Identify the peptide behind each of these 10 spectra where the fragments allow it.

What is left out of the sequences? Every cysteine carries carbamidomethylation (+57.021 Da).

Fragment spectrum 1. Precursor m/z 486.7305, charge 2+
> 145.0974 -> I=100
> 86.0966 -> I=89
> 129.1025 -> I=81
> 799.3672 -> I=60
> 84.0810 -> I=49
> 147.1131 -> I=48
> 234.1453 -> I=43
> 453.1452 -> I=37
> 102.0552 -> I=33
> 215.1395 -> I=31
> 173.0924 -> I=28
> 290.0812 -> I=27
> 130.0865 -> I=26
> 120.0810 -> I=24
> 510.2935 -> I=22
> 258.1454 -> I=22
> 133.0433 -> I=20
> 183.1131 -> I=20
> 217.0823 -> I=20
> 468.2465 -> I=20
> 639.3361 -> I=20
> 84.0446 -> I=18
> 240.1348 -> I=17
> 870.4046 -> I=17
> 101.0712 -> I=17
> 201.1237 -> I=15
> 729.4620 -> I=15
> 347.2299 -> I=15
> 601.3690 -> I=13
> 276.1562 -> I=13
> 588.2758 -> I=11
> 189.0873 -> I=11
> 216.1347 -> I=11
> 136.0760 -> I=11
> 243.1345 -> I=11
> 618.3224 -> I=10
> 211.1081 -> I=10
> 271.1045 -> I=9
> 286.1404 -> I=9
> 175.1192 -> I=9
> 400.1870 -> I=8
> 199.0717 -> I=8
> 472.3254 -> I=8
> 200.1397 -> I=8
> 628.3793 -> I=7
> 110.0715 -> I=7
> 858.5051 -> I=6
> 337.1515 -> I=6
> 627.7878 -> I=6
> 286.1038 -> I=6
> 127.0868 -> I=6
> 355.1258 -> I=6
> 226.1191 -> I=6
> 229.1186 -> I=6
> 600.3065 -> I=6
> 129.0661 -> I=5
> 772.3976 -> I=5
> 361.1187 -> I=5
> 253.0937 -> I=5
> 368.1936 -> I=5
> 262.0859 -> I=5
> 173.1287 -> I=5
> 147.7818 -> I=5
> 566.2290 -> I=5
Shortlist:
- TACEYLSK picked at isotope +1 (0.99)
Ion assignments: 84.0446 is imm(E-H2O), 84.0810 is imm(K-NH3), 86.0966 is imm(L/I), 102.0552 is imm(E), 129.1025 is y1-H2O, 130.0865 is y1-NH3, 133.0433 is imm(C(cam)), 136.0760 is imm(Y), 145.0974 is a2, 147.1131 is y1, 173.0924 is b2, 173.1287 is int. LS-CO, 183.1131 is int. LS-H2O, 201.1237 is int. LS, 216.1347 is y2-H2O, 234.1453 is y2, 262.0859 is int. CE-CO, 290.0812 is int. CE, 347.2299 is y3, 361.1187 is int. ACE, 400.1870 is y6(2+), 453.1452 is int. CEY, 510.2935 is y4, 566.2290 is int. CEYL, 639.3361 is y5, 799.3672 is y6, 870.4046 is y7

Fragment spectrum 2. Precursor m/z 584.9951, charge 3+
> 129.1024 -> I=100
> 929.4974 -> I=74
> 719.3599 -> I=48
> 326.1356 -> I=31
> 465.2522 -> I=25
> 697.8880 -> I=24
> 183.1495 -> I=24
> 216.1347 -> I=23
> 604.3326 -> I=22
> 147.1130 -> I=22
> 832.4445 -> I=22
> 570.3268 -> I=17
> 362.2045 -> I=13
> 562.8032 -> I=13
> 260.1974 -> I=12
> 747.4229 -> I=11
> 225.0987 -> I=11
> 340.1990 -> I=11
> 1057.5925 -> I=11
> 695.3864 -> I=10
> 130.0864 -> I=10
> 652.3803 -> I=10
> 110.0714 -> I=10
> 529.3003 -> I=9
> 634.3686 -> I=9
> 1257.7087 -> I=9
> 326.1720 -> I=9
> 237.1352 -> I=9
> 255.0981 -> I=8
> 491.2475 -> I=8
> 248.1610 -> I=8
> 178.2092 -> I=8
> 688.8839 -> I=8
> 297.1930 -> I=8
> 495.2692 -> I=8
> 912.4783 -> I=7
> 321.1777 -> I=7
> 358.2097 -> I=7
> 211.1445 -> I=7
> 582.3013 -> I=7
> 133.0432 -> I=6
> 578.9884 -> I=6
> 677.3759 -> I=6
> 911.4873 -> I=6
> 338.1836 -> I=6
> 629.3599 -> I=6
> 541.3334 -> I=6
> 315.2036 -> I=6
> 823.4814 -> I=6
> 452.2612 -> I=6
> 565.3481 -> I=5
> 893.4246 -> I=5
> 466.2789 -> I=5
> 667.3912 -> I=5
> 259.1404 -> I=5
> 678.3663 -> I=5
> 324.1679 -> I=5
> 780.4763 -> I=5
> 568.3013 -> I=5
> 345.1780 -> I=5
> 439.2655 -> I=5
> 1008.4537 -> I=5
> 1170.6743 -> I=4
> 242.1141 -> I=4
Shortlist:
- [+42.0106]-SKVHSIKPIDLENTK picked at isotope +2 (0.99)
Ion assignments: 110.0714 is imm(H), 129.1024 is y1-H2O, 130.0864 is y1-NH3, 147.1130 is y1, 183.1495 is int. PI-CO, 211.1445 is int. PI, 225.0987 is int. HS, 237.1352 is int. VH, 248.1610 is y2, 324.1679 is int. VHS, 326.1720 is int. PID, 338.1836 is int. HSI, 345.1780 is y3-NH3, 362.2045 is y3, 452.2612 is int. KVHS, 465.2522 is y8(2+), 466.2789 is int. HSIK, 491.2475 is y4, 529.3003 is y9(2+), 568.3013 is int. PIDLE, 604.3326 is y5, 629.3599 is y11(2+), 688.8839 is y12-H2O(2+), 695.3864 is b12(2+), 697.8880 is y12(2+), 719.3599 is y6, 747.4229 is y13(2+), 832.4445 is y7, 911.4873 is y8-H2O, 912.4783 is y8-NH3, 929.4974 is y8, 1057.5925 is y9, 1170.6743 is y10, 1257.7087 is y11

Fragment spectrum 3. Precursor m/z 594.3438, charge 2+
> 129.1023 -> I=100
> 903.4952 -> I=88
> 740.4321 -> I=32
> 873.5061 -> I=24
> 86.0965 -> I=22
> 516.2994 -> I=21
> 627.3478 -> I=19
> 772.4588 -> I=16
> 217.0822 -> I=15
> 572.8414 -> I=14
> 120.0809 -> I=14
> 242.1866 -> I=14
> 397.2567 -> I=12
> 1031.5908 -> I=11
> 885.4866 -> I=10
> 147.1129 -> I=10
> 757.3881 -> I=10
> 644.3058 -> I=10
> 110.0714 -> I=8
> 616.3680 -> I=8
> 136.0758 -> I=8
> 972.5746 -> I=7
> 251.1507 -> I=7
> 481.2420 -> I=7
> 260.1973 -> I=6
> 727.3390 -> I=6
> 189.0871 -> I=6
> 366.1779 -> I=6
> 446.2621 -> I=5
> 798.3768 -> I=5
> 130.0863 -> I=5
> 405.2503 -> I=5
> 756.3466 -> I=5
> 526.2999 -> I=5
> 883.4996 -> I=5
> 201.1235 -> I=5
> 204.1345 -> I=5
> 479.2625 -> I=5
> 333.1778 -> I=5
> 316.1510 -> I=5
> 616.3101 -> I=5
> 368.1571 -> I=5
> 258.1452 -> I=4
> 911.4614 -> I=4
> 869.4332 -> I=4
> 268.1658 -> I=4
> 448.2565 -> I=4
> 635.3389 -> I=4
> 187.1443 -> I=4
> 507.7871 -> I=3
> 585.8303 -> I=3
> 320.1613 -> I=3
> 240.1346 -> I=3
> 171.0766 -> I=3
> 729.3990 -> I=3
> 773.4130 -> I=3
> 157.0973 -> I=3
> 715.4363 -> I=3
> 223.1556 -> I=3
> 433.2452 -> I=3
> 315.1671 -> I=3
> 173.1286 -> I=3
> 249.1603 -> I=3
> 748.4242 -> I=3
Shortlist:
- [+42.0106]-IKYLTEHLK picked at isotope +1 (0.90)
Ion assignments: 86.0965 is imm(L/I), 110.0714 is imm(H), 129.1023 is y1-H2O, 130.0863 is y1-NH3, 136.0758 is imm(Y), 147.1129 is y1, 223.1556 is int. HL-CO, 242.1866 is y2-H2O, 251.1507 is int. HL, 260.1973 is y2, 368.1571 is int. TEH, 397.2567 is y3, 405.2503 is int. KYL, 481.2420 is int. LTEH, 507.7871 is y8-NH3(2+), 516.2994 is y8(2+), 526.2999 is y4, 627.3478 is y5, 740.4321 is y6, 773.4130 is b6-NH3, 885.4866 is y7-H2O, 903.4952 is y7, 1031.5908 is y8

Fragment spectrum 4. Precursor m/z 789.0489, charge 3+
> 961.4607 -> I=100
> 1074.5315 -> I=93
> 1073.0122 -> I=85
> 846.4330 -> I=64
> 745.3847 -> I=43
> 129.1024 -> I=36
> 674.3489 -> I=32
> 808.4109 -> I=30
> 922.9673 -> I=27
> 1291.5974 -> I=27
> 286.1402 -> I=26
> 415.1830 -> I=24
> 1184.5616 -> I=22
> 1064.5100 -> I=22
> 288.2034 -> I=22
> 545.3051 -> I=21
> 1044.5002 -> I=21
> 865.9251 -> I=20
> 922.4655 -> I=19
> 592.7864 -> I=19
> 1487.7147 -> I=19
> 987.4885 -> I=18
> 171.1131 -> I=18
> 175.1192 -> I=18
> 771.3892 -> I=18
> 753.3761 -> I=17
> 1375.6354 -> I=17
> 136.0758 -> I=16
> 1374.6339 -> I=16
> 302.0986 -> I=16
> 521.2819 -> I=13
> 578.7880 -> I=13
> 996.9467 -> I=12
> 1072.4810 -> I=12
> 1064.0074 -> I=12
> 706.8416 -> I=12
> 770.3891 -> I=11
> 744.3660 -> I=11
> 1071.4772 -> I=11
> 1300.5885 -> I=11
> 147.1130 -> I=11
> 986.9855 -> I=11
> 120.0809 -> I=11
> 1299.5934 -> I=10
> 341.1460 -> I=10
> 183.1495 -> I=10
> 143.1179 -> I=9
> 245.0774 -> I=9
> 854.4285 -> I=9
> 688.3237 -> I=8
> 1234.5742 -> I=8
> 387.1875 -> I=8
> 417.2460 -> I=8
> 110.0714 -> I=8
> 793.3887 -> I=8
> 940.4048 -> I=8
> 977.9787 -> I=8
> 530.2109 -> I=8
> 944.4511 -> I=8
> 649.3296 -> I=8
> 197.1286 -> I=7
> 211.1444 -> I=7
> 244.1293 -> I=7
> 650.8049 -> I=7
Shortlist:
- [+42.0106]-IGDELDKIM[+15.9949]GCIDTAEQEIR picked at isotope +1 (0.80)
- IGDELDK[+42.0106]IM[+15.9949]GCIDTAEQEIR picked at isotope +1 (0.10)
Ion assignments under the best match: 175.1192 is y1, 288.2034 is y2, 302.0986 is int. GDE, 415.1830 is int. GDEL, 417.2460 is y3, 545.3051 is y4, 674.3489 is y5, 745.3847 is y6, 846.4330 is y7, 961.4607 is y8, 1234.5742 is y10, 1291.5974 is y11, 1374.6339 is y12-CH4SO, 1375.6354 is y12-CH4SO isotope, 1487.7147 is y13-CH4SO

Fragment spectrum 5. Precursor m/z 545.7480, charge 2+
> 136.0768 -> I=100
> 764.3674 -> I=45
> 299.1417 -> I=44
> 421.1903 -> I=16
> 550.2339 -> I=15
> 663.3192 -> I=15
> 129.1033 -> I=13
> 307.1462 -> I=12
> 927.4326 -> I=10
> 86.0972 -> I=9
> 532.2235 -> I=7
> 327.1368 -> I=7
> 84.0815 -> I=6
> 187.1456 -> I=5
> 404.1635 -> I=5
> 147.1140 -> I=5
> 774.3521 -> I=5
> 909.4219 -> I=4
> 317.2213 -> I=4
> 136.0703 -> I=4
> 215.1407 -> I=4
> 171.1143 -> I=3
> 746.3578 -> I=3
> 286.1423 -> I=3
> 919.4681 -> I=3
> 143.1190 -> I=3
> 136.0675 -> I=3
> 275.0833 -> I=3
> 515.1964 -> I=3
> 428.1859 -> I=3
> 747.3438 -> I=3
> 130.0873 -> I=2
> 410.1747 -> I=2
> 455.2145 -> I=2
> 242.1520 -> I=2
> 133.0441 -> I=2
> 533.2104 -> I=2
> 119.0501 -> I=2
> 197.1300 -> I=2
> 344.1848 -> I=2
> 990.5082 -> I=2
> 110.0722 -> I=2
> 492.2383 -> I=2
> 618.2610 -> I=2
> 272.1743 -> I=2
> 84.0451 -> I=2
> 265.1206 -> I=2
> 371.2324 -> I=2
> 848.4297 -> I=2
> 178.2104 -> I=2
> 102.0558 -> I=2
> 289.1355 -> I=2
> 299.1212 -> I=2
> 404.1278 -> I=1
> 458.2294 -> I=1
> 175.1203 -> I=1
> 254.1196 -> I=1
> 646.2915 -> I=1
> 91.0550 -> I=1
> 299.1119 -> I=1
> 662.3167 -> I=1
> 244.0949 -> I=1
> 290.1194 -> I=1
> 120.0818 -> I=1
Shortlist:
- YYTLENCK (0.99)
Ion assignments: 84.0451 is imm(E-H2O), 84.0815 is imm(K-NH3), 86.0972 is imm(L/I), 102.0558 is imm(E), 129.1033 is y1-H2O, 130.0873 is y1-NH3, 133.0441 is imm(C(cam)), 136.0768 is imm(Y), 147.1140 is y1, 187.1456 is int. TL-CO, 197.1300 is int. TL-H2O, 215.1407 is int. TL, 244.0949 is int. EN, 265.1206 is int. YT, 275.0833 is int. NC, 289.1355 is y2-H2O, 290.1194 is y2-NH3, 299.1417 is a2, 307.1462 is y2, 327.1368 is b2, 344.1848 is int. TLE, 404.1278 is int. ENC, 404.1635 is y3-NH3, 410.1747 is b3-H2O, 421.1903 is y3, 428.1859 is b3, 455.2145 is y7-H2O(2+), 458.2294 is int. TLEN, 532.2235 is y4-H2O, 533.2104 is y4-NH3, 550.2339 is y4, 646.2915 is y5-NH3, 663.3192 is y5, 746.3578 is y6-H2O, 747.3438 is y6-NH3, 764.3674 is y6, 909.4219 is y7-H2O, 927.4326 is y7

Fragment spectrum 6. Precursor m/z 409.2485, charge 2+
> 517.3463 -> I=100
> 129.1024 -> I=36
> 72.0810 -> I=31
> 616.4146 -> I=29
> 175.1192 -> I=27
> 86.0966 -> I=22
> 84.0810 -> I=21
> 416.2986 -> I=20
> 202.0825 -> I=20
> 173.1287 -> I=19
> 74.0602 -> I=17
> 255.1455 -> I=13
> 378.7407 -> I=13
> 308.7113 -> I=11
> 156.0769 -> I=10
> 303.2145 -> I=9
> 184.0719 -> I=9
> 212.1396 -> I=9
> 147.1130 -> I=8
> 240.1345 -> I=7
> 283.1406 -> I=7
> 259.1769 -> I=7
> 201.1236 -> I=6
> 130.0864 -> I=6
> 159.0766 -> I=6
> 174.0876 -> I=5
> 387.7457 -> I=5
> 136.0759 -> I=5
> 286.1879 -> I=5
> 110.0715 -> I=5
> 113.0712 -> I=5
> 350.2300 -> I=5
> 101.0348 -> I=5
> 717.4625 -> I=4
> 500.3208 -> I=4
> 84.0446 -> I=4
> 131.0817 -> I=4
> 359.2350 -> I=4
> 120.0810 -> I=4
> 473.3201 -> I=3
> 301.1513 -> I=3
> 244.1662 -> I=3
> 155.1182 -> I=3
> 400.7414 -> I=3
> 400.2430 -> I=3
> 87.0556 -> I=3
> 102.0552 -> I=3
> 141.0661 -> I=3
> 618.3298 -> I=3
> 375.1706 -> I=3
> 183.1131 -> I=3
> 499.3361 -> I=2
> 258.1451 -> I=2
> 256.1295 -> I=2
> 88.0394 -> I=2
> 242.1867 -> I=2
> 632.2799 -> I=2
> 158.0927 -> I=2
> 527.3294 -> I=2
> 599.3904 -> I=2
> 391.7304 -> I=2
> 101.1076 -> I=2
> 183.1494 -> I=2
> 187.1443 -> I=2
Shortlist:
- [+42.0106]-GTVTLKR picked at isotope +1 (0.90)
Ion assignments: 72.0810 is imm(V), 74.0602 is imm(T), 84.0810 is imm(K-NH3), 86.0966 is imm(L/I), 101.1076 is imm(K), 158.0927 is y1-NH3, 173.1287 is int. TV-CO, 175.1192 is y1, 183.1131 is int. TV-H2O, 201.1236 is int. TV, 242.1867 is int. LK, 259.1769 is y4(2+), 286.1879 is y2-NH3, 303.2145 is y2, 308.7113 is y5(2+), 350.2300 is y6-H2O(2+), 359.2350 is y6(2+), 416.2986 is y3, 499.3361 is y4-H2O, 500.3208 is y4-NH3, 517.3463 is y4, 599.3904 is y5-NH3, 616.4146 is y5, 717.4625 is y6

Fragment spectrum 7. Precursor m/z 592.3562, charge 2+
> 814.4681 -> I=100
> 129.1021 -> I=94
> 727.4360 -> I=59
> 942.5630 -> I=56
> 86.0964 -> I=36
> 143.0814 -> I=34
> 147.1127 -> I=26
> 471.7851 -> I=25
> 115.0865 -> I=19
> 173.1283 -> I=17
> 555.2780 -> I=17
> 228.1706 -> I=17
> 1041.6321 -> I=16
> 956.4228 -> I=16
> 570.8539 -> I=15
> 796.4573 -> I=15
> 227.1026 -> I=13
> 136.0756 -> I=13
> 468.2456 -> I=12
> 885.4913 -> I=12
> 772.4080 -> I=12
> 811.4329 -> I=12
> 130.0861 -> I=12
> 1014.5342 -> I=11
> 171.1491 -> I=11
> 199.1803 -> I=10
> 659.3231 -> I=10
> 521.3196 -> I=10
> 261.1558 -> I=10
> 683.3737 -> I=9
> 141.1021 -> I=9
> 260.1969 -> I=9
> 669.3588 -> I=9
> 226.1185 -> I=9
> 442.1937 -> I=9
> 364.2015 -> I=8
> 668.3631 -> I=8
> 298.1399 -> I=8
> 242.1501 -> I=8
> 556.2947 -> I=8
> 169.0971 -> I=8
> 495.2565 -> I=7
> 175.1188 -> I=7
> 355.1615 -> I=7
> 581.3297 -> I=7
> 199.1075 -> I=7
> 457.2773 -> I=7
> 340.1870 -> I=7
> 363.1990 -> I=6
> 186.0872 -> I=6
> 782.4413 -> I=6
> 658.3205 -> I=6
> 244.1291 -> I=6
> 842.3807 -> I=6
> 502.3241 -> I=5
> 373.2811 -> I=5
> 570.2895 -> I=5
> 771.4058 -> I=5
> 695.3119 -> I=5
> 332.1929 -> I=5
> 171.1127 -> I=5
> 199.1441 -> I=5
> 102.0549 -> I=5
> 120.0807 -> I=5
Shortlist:
- [+42.0106]-VVKSPQELIK picked at isotope +1 (0.90)
Ion assignments: 86.0964 is imm(L/I), 102.0549 is imm(E), 129.1021 is y1-H2O, 130.0861 is y1-NH3, 147.1127 is y1, 226.1185 is int. PQ, 228.1706 is int. VK, 260.1969 is y2, 332.1929 is b6-H2O(2+), 355.1615 is int. PQE, 373.2811 is y3, 442.1937 is int. SPQE, 468.2456 is int. PQEL, 471.7851 is y8(2+), 502.3241 is y4, 521.3196 is y9(2+), 581.3297 is int. PQELI, 727.4360 is y6, 796.4573 is y7-H2O, 814.4681 is y7, 942.5630 is y8, 1041.6321 is y9

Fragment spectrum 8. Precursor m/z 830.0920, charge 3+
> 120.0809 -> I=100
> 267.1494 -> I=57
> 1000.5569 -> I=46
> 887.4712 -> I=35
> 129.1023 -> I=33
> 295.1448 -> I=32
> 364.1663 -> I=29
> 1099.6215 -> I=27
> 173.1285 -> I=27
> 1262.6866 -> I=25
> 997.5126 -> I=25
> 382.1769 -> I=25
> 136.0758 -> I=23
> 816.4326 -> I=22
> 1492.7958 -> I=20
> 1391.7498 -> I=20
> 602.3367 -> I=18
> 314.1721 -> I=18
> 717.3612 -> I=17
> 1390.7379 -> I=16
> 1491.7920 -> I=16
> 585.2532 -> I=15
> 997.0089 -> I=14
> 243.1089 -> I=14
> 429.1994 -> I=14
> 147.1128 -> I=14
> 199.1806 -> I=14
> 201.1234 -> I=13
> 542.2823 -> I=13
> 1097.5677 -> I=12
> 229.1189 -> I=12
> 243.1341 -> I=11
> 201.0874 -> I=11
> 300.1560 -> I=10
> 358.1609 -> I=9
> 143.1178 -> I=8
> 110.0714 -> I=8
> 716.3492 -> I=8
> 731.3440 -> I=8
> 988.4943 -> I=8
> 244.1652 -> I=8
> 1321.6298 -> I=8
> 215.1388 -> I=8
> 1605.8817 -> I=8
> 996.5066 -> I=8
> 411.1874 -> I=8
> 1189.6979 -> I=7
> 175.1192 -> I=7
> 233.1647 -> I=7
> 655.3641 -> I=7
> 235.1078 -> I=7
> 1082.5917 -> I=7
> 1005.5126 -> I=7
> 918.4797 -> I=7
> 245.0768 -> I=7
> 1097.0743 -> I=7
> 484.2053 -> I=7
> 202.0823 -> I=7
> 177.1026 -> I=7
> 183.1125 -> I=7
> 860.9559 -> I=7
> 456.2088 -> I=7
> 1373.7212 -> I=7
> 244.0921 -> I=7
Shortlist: none found

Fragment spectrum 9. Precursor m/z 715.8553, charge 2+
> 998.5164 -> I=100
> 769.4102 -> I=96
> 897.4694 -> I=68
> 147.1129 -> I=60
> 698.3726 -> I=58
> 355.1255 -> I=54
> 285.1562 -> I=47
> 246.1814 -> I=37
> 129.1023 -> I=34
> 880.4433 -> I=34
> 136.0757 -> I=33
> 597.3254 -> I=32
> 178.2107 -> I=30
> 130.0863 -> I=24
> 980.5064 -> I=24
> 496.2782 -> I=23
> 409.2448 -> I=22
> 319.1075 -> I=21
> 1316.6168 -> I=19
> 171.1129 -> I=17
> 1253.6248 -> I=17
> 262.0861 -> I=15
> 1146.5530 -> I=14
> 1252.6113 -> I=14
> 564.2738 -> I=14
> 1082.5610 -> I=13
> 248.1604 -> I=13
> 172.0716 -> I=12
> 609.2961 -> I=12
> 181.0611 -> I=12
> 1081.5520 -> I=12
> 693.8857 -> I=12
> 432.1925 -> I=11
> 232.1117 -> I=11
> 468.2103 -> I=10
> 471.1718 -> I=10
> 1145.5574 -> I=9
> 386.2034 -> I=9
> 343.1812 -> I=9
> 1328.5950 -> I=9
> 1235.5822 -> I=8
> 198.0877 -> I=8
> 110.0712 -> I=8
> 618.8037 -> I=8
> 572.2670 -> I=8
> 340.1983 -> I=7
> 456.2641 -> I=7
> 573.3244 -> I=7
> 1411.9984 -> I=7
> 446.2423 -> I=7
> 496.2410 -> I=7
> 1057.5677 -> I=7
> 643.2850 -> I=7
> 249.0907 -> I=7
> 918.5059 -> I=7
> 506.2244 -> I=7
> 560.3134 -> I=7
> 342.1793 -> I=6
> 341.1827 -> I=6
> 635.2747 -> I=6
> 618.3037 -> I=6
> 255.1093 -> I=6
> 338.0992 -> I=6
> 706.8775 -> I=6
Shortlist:
- IGNM[+15.9949]TQATTSYVK picked at isotope +1 (0.99)
Ion assignments: 129.1023 is y1-H2O, 130.0863 is y1-NH3, 136.0757 is imm(Y), 147.1129 is y1, 171.1129 is b2, 172.0716 is int. GN, 246.1814 is y2, 249.0907 is int. M[+15.9949]T, 262.0861 is int. NM[+15.9949], 285.1562 is b3, 319.1075 is int. GNM[+15.9949], 409.2448 is y3, 432.1925 is b4, 496.2782 is y4, 564.2738 is y10-H2O(2+), 597.3254 is y5, 643.2850 is b6-H2O, 698.3726 is y6, 769.4102 is y7, 880.4433 is y8-NH3, 897.4694 is y8, 980.5064 is y9-H2O, 998.5164 is y9, 1081.5520 is y10-CH4SO, 1082.5610 is y10-CH4SO isotope, 1145.5574 is y10, 1146.5530 is y10 isotope, 1252.6113 is y12-CH4SO, 1253.6248 is y12-CH4SO isotope, 1316.6168 is y12

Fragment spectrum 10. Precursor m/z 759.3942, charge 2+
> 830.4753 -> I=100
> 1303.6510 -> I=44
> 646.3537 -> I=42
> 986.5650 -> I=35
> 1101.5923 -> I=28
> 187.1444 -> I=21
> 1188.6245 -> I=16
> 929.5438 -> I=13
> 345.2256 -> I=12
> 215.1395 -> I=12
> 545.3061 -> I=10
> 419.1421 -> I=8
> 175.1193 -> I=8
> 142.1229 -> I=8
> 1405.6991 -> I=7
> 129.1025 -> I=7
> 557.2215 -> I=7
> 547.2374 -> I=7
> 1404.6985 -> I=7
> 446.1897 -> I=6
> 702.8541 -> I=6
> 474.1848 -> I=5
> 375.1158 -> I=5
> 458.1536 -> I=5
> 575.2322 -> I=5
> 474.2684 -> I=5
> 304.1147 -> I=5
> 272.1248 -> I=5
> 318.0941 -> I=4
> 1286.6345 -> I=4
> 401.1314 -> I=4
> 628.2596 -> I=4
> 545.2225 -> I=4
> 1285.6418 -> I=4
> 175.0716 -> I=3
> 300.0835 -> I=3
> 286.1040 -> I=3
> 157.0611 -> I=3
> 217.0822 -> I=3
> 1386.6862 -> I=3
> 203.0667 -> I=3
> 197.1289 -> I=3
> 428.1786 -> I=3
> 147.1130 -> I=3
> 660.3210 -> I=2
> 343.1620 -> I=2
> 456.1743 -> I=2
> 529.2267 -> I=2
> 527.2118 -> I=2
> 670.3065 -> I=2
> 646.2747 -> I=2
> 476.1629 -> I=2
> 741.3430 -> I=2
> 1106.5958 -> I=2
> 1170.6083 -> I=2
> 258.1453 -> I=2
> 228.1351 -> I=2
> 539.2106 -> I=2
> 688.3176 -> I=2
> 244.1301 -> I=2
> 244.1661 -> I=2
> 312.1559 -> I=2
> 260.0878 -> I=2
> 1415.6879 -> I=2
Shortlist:
- [+42.0106]-VWSDGVAITAEGIR picked at isotope +2 (0.99)
Ion assignments: 175.0716 is int. SD-CO, 175.1193 is y1, 187.1444 is int. IT-CO, 197.1289 is int. IT-H2O, 203.0667 is int. SD, 215.1395 is int. IT, 228.1351 is int. GVA, 260.0878 is int. SDG, 272.1248 is int. DGV, 343.1620 is int. DGVA, 345.2256 is y3, 474.2684 is y4, 545.3061 is y5, 646.3537 is y6, 830.4753 is y8, 929.5438 is y9, 986.5650 is y10, 1101.5923 is y11, 1170.6083 is y12-H2O, 1188.6245 is y12

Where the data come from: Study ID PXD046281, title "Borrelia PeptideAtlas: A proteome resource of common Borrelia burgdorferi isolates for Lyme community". organism=Borreliella burgdorferi. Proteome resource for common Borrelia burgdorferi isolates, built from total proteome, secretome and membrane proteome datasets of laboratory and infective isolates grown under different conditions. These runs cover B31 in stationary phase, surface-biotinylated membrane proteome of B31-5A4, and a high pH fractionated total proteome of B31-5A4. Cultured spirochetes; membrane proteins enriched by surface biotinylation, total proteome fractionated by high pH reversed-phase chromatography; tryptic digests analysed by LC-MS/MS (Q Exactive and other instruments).